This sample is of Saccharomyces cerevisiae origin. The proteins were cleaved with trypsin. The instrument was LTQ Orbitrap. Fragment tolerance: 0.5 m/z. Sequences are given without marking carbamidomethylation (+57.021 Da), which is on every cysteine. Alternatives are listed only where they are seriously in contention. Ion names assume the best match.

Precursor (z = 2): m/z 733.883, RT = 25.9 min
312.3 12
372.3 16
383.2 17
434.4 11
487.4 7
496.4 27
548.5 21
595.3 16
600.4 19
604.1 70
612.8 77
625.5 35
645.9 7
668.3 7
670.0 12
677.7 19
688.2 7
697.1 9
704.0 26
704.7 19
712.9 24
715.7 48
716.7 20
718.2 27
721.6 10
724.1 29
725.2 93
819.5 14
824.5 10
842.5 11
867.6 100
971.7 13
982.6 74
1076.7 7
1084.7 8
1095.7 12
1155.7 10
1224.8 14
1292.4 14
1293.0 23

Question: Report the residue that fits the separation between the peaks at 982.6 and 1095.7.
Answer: A residue mass of 113.1, that of leucine or isoleucine (L/I), matches the observed gap of 113.1.

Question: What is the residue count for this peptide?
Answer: It has 12 residues.

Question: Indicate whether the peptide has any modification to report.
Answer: No, nothing to report.

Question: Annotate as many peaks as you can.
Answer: {"312.3": "y2", "383.2": "y3", "496.4": "y4", "625.5": "y5", "867.6": "y7", "434.4": "y7++", "982.6": "y8", "1095.7": "y9", "548.5": "y9++", "1224.8": "y10", "612.8": "y10++", "677.7": "y11++", "372.3": "b3", "600.4": "b5", "842.5": "b7", "971.7": "b8", "1084.7": "b9", "1155.7": "b10", "721.6": "y6-H2O", "604.1": "y10-H2O++", "668.3": "y11-H2O++", "824.5": "b7-H2O", "725.2": "precursor-H2O++"}

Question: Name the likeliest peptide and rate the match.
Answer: {"IEEIDKNEIAHR": "very high"}

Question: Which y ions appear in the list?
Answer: y2, y3, y4, y5, y7, y8, y9, y10 and y11.

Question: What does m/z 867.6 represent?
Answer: m/z 867.6 is y7: the last 7 residues (KNEIAHR), charge 1+.

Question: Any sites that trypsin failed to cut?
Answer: missed=1; after K6.

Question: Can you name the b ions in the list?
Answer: b3, b5, b7, b8, b9 and b10.